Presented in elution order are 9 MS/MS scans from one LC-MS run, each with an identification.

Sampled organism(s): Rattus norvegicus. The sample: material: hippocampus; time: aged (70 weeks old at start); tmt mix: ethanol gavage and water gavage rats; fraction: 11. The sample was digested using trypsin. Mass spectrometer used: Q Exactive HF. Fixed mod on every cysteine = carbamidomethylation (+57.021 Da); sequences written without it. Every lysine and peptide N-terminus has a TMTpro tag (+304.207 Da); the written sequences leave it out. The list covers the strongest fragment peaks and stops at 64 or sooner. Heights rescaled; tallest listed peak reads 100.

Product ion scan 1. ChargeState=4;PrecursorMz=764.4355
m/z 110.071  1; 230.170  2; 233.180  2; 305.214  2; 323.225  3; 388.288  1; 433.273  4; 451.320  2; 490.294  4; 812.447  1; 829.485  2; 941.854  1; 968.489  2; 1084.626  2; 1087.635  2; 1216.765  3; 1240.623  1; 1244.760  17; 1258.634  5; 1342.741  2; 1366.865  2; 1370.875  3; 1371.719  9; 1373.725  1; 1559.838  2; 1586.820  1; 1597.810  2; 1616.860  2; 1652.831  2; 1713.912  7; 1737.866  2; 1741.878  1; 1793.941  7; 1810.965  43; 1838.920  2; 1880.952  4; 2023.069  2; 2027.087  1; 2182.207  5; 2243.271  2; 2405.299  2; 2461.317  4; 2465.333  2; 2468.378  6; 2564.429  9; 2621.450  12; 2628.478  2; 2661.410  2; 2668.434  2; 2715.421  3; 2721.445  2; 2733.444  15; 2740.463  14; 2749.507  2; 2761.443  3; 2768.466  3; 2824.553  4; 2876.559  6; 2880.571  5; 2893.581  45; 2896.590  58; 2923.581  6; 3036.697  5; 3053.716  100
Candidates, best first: {"QGPPQKPPGPAGPIRQASQAGPGPR": "fairly high, 90%"}
Modifications: only the fixed ones
Formula: C122[13C]14H222N38[15N]4O37
Calculated mass: 3053.7132 Da
Backbone bonds with an ion: 9 of 24
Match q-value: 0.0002
Species: Rattus norvegicus
Fragment annotation: 305.214 (tag ion) | 433.273 (b1+) | 490.294 (b2+) | 968.489 (y10+) | 1216.765 (a6+) | 1244.760 (b6+) | 1559.838 (y16+) | 1616.860 (y17+) | 1713.912 (y18+) | 1793.941 (y19-NH3+) | 1810.965 (y19+) | 2243.271 (y20+) | 2468.378 (y22+)

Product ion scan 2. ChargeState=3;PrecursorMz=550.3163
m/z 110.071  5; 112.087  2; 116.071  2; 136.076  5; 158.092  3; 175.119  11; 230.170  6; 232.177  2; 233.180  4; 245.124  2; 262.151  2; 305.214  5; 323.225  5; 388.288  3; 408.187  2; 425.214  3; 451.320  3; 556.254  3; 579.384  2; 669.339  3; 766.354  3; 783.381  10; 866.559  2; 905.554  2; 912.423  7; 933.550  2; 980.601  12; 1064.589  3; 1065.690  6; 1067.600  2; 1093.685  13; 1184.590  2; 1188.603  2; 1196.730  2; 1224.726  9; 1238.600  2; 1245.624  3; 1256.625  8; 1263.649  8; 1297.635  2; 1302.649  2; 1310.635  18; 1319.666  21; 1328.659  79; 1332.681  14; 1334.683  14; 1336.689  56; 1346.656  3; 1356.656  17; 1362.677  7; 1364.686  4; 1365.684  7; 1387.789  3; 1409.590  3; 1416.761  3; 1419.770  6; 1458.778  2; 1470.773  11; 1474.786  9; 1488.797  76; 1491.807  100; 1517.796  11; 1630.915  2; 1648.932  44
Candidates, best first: {"KENLMYSR": "fairly high, 90%"}
Modifications: only the fixed ones
Formula: C60[13C]14H123N15[15N]4O20S
Calculated mass: 1647.9264 Da
Backbone bonds with an ion: 7 of 7
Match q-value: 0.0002
Species: Rattus norvegicus
Fragment annotation: 112.087 (immonium R-NH3) | 136.076 (immonium Y) | 158.092 (y1-NH3+) | 175.119 (y1+) | 245.124 (y2-NH3+) | 262.151 (y2+) | 305.214 (tag ion) | 408.187 (y3-NH3+) | 425.214 (y3+) | 556.254 (y4+) | 669.339 (y5+) | 766.354 (y6-NH3+) | 783.381 (y6+) | 866.559 (b2+) | 912.423 (y7+) | 980.601 (b3+) | 1065.690 (a4+) | 1093.685 (b4+) | 1196.730 (a5+) | 1224.726 (b5+) | 1387.789 (b6+) | 1648.932 (precursor+)

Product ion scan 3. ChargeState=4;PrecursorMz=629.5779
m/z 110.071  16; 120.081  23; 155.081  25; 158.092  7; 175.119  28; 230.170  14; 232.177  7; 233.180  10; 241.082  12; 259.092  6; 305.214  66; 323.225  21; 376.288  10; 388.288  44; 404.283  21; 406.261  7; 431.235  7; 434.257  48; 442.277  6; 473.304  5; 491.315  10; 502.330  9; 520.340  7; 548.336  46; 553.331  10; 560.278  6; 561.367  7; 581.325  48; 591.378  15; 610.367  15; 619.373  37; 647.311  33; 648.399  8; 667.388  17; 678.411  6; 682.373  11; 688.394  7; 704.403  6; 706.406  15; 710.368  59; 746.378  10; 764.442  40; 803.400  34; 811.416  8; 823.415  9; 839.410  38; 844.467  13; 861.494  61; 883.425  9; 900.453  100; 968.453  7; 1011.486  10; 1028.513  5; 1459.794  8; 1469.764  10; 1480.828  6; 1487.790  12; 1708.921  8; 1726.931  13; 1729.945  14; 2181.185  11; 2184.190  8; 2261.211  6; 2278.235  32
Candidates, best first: {"EFEEESKQPGVSEQQR": "high, 99%"}
Modifications: only the fixed ones
Formula: C95[13C]14H173N25[15N]4O38
Calculated mass: 2514.2847 Da
Backbone bonds with an ion: 13 of 15
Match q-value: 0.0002
Species: Rattus norvegicus
Fragment annotation: 120.081 (immonium F) | 155.081 (internal PG) | 158.092 (y1-NH3+) | 175.119 (y1+) | 241.082 (internal EE-H2O) | 259.092 (internal EE) | 305.214 (tag ion) | 406.261 (a1+) | 431.235 (y3+) | 434.257 (b1+) | 502.330 (internal SK-H2O) | 520.340 (internal SK) | 553.331 (a2+) | 560.278 (y4+) | 561.367 (internal KQ) | 581.325 (b2+) | 647.311 (y5+) | 648.399 (internal SKQ) | 682.373 (a3+) | 710.368 (b3+) | 746.378 (y6+) | 803.400 (y7+) | 811.416 (a4+) | 839.410 (b4+) | 883.425 (y8-NH3+) | 900.453 (y8+) | 968.453 (b5+) | 1011.486 (y9-NH3+) | 1028.513 (y9+) | 1459.794 (a7+) | 1469.764 (b7-H2O+) | 1487.790 (b7+)

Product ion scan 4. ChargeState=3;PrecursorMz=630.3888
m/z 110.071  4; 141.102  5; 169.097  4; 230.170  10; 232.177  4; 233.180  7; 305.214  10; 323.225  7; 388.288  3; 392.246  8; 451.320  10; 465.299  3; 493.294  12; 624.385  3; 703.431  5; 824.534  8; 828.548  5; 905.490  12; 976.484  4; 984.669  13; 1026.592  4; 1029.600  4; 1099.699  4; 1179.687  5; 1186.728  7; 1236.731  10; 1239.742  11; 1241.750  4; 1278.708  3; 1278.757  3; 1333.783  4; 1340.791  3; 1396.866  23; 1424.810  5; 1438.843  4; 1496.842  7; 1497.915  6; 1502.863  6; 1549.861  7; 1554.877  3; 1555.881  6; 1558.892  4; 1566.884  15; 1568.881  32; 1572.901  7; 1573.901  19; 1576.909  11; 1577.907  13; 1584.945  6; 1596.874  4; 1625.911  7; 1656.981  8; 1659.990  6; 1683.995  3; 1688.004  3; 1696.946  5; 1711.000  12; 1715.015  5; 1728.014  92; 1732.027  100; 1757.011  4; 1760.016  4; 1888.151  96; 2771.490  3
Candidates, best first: {"STPLSDTKK": "fairly high, 85%"}
Modifications: only the fixed ones
Formula: C65[13C]21H148N14[15N]6O25
Calculated mass: 1888.1451 Da
Backbone bonds with an ion: 6 of 8
Fragment annotation: 305.214 (tag ion) | 392.246 (b1+) | 451.320 (y1+) | 465.299 (a2+) | 493.294 (b2+) | 624.385 (precursor-H2O+++) | 703.431 (b4+) | 905.490 (b6+) | 984.669 (y3+) | 1099.699 (y4+) | 1186.728 (y5+) | 1396.866 (y7+) | 1438.843 (b8+) | 1497.915 (y8+)

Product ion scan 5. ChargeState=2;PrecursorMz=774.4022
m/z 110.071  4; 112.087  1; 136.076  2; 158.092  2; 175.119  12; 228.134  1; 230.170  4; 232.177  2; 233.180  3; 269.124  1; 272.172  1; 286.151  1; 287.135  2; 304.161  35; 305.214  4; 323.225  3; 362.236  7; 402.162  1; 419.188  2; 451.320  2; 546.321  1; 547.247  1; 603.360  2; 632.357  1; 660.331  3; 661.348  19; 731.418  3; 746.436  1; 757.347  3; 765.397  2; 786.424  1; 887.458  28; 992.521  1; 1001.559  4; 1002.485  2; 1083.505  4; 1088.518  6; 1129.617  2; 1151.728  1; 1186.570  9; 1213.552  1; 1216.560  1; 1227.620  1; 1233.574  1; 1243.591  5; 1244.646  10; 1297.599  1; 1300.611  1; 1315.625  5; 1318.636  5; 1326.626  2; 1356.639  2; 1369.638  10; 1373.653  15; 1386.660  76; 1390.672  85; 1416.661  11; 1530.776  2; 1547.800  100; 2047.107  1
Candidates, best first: {"GPSDINLQDER": "high, 99%"}
Modifications: only the fixed ones
Formula: C58[13C]7H107N17[15N]2O24
Calculated mass: 1546.7912 Da
Backbone bonds with an ion: 8 of 10
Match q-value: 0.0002
Species: Rattus norvegicus
Fragment annotation: 112.087 (immonium R-NH3) | 158.092 (y1-NH3+) | 175.119 (y1+) | 286.151 (y2-H2O+) | 287.135 (y2-NH3+) | 304.161 (y2+) | 305.214 (tag ion) | 362.236 (b1+) | 402.162 (y3-NH3+) | 419.188 (y3+) | 546.321 (b3+) | 547.247 (y4+) | 660.331 (y5+) | 661.348 (b4+) | 757.347 (y6-NH3+) | 765.397 (precursor-H2O++) | 887.458 (y7+) | 1001.559 (b7+) | 1002.485 (y8+) | 1129.617 (b8+) | 1186.570 (y10+) | 1227.620 (b9-NH3+) | 1244.646 (b9+) | 1547.800 (precursor+)

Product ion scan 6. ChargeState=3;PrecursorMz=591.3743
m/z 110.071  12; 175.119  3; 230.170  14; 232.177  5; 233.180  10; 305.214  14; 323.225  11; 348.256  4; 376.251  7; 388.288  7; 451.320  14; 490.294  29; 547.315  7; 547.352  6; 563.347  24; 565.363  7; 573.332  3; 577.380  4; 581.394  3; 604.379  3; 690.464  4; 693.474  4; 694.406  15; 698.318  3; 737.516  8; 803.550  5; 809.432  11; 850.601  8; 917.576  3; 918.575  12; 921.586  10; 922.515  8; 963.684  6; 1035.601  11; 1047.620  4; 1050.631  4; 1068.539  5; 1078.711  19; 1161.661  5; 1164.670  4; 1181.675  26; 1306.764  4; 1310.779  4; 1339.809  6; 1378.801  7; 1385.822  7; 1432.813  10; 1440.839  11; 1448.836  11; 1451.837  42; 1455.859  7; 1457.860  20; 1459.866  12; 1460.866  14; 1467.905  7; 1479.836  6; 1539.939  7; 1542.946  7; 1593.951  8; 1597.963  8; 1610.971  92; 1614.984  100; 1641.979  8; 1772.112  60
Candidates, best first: {"KLLDENK": "fairly high, 90%"}
Modifications: only the fixed ones
Formula: C61[13C]21H141N13[15N]6O22
Calculated mass: 1771.1025 Da
Backbone bonds with an ion: 6 of 6
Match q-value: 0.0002
Fragment annotation: 305.214 (tag ion) | 451.320 (y1+) | 547.352 (y2-H2O+) | 565.363 (y2+) | 604.379 (b5++) | 694.406 (y3+) | 737.516 (b1+) | 809.432 (y4+) | 850.601 (b2+) | 922.515 (y5+) | 963.684 (b3+) | 1035.601 (y6+) | 1078.711 (b4+) | 1772.112 (precursor+)

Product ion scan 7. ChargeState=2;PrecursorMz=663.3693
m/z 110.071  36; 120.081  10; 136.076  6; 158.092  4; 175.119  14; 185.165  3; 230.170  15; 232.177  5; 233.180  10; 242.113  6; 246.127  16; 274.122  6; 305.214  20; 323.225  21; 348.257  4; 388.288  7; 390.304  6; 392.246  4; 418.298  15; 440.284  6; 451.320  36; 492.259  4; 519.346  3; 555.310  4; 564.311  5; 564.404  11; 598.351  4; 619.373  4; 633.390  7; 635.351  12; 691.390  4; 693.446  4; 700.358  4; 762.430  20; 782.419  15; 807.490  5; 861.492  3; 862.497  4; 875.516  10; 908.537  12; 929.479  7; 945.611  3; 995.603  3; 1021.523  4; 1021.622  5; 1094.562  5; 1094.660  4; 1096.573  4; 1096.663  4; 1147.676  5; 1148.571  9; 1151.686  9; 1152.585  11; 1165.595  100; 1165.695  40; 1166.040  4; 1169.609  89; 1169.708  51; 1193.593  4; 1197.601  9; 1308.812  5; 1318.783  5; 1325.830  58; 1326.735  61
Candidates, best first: {"CVAFIGQAR": "fairly high, 90%"}
Modifications: only the fixed ones
Formula: C52[13C]7H97N15[15N]2O15S
Calculated mass: 1324.7246 Da
Backbone bonds with an ion: 5 of 8
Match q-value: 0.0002
Species: Rattus norvegicus
Fragment annotation: 120.081 (immonium F) | 158.092 (y1-NH3+) | 175.119 (y1+) | 305.214 (tag ion) | 564.311 (b2+) | 635.351 (b3+) | 691.390 (y6+) | 762.430 (y7+) | 782.419 (b4+) | 861.492 (y8+)

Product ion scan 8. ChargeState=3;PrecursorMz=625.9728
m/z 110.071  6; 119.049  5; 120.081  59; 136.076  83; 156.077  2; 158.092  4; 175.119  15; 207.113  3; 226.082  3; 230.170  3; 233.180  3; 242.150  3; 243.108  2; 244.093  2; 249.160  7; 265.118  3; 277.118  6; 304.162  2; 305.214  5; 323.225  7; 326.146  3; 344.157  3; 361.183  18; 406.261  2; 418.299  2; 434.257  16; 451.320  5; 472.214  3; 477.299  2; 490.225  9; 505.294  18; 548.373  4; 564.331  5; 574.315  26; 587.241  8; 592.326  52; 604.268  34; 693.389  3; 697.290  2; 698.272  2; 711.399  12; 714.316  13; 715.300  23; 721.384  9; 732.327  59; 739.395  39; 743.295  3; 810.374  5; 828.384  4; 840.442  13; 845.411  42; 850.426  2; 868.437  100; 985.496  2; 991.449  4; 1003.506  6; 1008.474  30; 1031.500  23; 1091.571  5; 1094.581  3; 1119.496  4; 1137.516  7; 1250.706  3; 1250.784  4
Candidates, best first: {"EASFEYLQNEGER": "high, 99%"}
Modifications: only the fixed ones
Formula: C75[13C]7H123N19[15N]2O29
Calculated mass: 1874.8971 Da
Backbone bonds with an ion: 12 of 12
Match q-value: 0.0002
Fragment annotation: 120.081 (immonium F) | 136.076 (immonium Y) | 158.092 (y1-NH3+) | 175.119 (y1+) | 226.082 (internal NE-H2O) | 242.150 (internal LQ) | 243.108 (internal QN) | 244.093 (internal NE) | 277.118 (internal FE) | 304.162 (y2+) | 305.214 (tag ion) | 344.157 (y3-NH3+) | 361.183 (y3+) | 406.261 (a1+) | 434.257 (b1+) | 472.214 (y4-H2O+) | 477.299 (a2+) | 490.225 (y4+) | 505.294 (b2+) | 564.331 (a3+) | 574.315 (b3-H2O+) | 587.241 (y5-NH3+) | 592.326 (b3+) | 604.268 (y5+) | 711.399 (a4+) | 714.316 (y6-H2O+) | 715.300 (y6-NH3+) | 721.384 (b4-H2O+) | 732.327 (y6+) | 739.395 (b4+) | 828.384 (y7-NH3+) | 840.442 (a5+) | 845.411 (y7+) | 850.426 (b5-H2O+) | 868.437 (b5+) | 991.449 (y8-NH3+) | 1003.506 (a6+) | 1008.474 (y8+) | 1031.500 (b6+) | 1119.496 (y9-H2O+) | 1137.516 (y9+)

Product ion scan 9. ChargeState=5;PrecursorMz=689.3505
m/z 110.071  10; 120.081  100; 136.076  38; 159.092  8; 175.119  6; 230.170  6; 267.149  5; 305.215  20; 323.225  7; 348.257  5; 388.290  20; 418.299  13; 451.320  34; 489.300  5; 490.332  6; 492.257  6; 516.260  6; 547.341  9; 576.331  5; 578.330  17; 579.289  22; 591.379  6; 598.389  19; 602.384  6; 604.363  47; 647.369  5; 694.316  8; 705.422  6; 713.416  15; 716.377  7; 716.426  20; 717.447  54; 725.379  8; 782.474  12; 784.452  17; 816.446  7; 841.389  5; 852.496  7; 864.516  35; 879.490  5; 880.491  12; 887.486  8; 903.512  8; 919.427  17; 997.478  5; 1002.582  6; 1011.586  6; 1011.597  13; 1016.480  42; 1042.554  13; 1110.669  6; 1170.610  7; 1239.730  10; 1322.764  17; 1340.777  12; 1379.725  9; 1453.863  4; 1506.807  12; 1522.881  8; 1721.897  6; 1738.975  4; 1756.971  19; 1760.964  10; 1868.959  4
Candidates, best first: {"LEGIFFSCSTEFNTGKPPQDSPYGR": "high, 99%"}
Modifications: only the fixed ones
Formula: C142[13C]14H234N34[15N]4O47S
Calculated mass: 3441.7160 Da
Backbone bonds with an ion: 12 of 24
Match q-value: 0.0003
Fragment annotation: 120.081 (immonium F) | 136.076 (immonium Y) | 175.119 (y1+) | 305.215 (tag ion) | 418.299 (b1+) | 490.332 (internal GK) | 492.257 (y4+) | 547.341 (b2+) | 579.289 (y5+) | 591.379 (internal TGK) | 604.363 (b3+) | 694.316 (y6+) | 705.422 (internal NTGK) | 716.377 (y10-NH3++) | 717.447 (b4+) | 864.516 (b5+) | 919.427 (y8+) | 1011.586 (b6+) | 1016.480 (y9+)